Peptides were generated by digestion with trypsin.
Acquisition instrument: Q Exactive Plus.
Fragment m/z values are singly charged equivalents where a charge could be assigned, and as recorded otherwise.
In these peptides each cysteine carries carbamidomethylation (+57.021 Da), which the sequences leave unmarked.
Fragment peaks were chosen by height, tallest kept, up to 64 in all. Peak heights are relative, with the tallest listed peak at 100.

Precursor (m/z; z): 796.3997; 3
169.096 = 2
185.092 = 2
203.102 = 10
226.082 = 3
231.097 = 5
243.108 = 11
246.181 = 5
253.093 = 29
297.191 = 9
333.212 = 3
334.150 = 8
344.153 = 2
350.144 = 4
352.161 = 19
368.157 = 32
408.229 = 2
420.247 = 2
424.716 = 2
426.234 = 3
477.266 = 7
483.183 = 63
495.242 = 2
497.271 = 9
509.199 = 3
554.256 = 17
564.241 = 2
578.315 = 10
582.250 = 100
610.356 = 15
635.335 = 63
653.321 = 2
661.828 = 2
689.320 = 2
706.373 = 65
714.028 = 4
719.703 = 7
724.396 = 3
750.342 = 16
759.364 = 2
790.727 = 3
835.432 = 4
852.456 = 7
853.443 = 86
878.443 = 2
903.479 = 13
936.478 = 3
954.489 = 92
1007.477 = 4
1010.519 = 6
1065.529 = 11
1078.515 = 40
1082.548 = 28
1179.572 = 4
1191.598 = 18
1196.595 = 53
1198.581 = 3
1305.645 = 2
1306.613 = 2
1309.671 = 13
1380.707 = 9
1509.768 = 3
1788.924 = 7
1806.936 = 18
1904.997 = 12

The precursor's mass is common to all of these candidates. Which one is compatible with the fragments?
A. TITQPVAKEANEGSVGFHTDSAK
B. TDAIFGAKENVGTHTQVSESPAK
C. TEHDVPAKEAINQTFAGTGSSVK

(C)

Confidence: high, 99%
Peak labels: 169.096 internal-PA; 203.102 a2; 231.097 b2; 243.108 internal-NQ; 246.181 y2; 253.093 internal-HD; 297.191 internal-PAK; 333.212 y3; 344.153 internal-NQT; 350.144 b3-H2O; 352.161 internal-HDV; 368.157 b3; 420.247 y4; 426.234 internal-PAKE; 477.266 y5; 483.183 b4; 495.242 b9-H2O++; 497.271 internal-PAKEA; 554.256 a5; 564.241 b5-H2O; 578.315 y6; 582.250 b5; 610.356 internal-PAKEAI; 635.335 y7; 653.321 b12++; 706.373 y8; 719.703 y21+++; 750.342 b7; 759.364 b14-NH3++; 790.727 prec-NH3+++; 835.432 y9-H2O; 853.443 y9; 878.443 b8; 903.479 y18++; 936.478 y10-H2O; 954.489 y10; 1007.477 b9; 1010.519 y20++; 1065.529 y11-NH3; 1078.515 b10; 1082.548 y11; 1179.572 y12-NH3; 1191.598 b11; 1196.595 y12; 1305.645 b12; 1309.671 y13; 1380.707 y14; 1509.768 y15; 1788.924 y18-NH3; 1904.997 y19